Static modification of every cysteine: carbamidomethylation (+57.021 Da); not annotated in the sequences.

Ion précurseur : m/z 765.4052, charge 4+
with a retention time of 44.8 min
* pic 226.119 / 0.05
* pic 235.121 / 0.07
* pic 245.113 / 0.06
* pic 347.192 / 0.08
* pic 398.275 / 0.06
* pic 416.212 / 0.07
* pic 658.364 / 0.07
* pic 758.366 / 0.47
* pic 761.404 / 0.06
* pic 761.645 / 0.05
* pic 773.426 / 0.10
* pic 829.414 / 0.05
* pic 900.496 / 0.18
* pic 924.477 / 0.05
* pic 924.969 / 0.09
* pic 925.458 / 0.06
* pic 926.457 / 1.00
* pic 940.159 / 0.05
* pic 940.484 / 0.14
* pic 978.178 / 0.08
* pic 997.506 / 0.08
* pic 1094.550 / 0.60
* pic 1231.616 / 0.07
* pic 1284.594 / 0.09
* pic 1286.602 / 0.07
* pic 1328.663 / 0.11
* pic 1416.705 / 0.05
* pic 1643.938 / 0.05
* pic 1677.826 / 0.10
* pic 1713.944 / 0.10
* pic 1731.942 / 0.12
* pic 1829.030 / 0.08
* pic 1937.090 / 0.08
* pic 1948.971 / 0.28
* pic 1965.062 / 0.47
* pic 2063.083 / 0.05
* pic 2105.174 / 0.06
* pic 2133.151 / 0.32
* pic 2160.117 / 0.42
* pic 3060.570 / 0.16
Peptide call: KLGVMENKPLTGLYVSPHPAPAPAGADAEK, almost certain, 99%
Chemical formula: C137H220N36O41S
Calculated mass: 3057.5957 Da
Precursor mass error: -1.3 ppm
Matched intensity: 70%
Backbone bonds with an ion: 15 of 29
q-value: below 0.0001
Source protein: Uncharacterized protein (SMACR_09550, A0A8S8ZS03)
Taxon: Sordaria macrospora
Neutral mass: 3057.592 Da
Peaks accounted for: 347.192 = y3 | 758.366 = y8 | 829.414 = y9 | 926.457 = y10 | 997.506 = y11 | 1094.550 = y12 | 1231.616 = y13 | 1328.663 = y14 | 1677.826 = y17 | 924.477 = y19++ | 1948.971 = y20 | 398.275 = b4 | 658.364 = b6 | 900.496 = b8 | 1643.938 = b15 | 1965.062 = b18 | 2133.151 = b20 | 1713.944 = b16-NH3 | 2105.174 = a20 | 226.119 = int. PAG | 235.121 = int. PH

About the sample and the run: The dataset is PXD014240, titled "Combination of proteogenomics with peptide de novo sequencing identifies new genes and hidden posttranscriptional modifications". Source organism: Sordaria macrospora. The sample: strain: R19027 (wild type); genotype: wild type; genome: PRJNA391581; material: mycelium; time: 7 days; medium: BMM liquid medium; method: trypsin digestion, pH 8. Digestion enzyme: trypsin.